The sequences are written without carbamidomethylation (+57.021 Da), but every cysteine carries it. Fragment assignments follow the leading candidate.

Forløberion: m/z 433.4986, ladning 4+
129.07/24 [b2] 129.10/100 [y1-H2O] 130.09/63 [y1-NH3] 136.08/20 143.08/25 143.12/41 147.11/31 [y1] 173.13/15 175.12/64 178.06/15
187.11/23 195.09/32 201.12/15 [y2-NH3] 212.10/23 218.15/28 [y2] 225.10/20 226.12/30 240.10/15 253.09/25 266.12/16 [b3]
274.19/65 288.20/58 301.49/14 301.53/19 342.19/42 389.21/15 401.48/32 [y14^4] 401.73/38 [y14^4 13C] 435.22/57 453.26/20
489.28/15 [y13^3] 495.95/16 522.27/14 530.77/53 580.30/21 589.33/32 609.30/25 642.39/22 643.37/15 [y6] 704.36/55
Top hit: AGHDVVRPQKPNTIAK
Probability: 0.90
PTMs: none
Chemical formula: C75H127N25O22
Monoisotopic mass: 1729.9588 Da
Error: +3.8 ppm
Bond coverage: 5 of 15
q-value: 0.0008
Source protein: Threonine synthase (thrC, A0ABY6I7D7)
Position in protein: 312-327
Residues whose order the peaks leave open: A1-G2, D4-K10, P11-I14

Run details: The specimen is from Streptomyces peucetius subsp. caesius. Enzyme: trypsin. Mass spectrometer: Q Exactive HF. Fragmentation method: HCD.